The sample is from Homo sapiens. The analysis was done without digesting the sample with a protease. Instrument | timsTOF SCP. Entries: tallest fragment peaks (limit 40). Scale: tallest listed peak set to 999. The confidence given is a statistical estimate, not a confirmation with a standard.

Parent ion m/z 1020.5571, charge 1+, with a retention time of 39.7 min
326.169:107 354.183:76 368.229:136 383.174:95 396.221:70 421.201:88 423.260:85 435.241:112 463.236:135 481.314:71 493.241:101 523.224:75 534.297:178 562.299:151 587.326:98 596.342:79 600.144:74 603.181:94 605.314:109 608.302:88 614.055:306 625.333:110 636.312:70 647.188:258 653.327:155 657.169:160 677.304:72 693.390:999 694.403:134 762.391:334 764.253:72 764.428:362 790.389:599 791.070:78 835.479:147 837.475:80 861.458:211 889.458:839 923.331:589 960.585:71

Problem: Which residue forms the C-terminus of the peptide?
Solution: Leucine or isoleucine (L/I)

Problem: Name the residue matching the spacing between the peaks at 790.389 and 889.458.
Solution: The spacing comes out at 99.069. That corresponds to valine (V), residue mass 99.068.

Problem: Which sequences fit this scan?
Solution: GQAAPDLHVL
Reliability: almost certain, 99%
Alternative assignments: n/a

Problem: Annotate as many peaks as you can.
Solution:
ion	m/z
y3	368.229
y4	481.314
y5	596.342
y6	693.390
y7	764.428
y8	835.479
b7	653.327
b8	790.389
b9	889.458
b6-NH3	523.224
b7-NH3	636.312
a7	625.333
a8	762.391
a9	861.458
int PDL	326.169
int PDLH	463.236
int PDLHV	562.299
y6 isotope	694.403